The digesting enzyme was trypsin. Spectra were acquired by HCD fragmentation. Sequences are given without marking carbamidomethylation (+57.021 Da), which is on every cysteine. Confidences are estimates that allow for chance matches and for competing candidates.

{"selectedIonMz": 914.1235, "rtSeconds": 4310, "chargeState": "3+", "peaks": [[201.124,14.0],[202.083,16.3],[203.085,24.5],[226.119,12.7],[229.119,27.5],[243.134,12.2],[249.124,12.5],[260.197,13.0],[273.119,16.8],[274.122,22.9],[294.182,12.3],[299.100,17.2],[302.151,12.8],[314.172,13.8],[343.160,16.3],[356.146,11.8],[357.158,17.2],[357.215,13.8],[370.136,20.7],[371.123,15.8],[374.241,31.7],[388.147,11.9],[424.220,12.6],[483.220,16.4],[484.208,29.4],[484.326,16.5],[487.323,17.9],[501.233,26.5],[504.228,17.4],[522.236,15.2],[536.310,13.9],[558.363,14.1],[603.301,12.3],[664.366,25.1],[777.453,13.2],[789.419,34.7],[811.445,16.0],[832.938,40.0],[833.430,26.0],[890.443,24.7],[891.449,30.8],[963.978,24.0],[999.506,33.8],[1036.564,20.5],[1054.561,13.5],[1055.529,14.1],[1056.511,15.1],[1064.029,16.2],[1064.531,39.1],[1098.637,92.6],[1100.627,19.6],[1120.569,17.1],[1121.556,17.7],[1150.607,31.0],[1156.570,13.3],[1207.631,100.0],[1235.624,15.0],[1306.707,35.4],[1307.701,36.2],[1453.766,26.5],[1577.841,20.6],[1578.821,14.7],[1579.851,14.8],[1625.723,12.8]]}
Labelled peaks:
mz,ion
201.12,a2
229.12,b2
260.20,y2
273.12,int NSA
314.17,int ALE
343.16,b3
357.22,y3-NH3
374.24,y3
388.15,int DNSA
483.22,b5-H2O
484.21,b5-NH3
487.32,y4
501.23,b5
558.36,y5
789.42,y14^2
832.94,y15^2
890.44,y16^2
963.98,y17^2
999.51,y18^2
1055.53,y19-NH3^2
1064.03,y19^2
1064.53,y19^2 M+1
1098.64,y10
1120.57,y20^2
1577.84,y14
Putative peptide: LDNSALEAFDSPNMHPLAQMAINIK (firm, 99%)
Modified residues: none
Elemental formula: C119H190N32O38S2
Theoretical neutral mass: 2739.3360 Da
Matched intensity: 44%
Bond coverage: 14 of 24
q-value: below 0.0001
Neutral mass: 2739.349 Da
Residues whose order the peaks leave open: L1-D2, S4-A5, P12-H15, P16-M20, I24-K25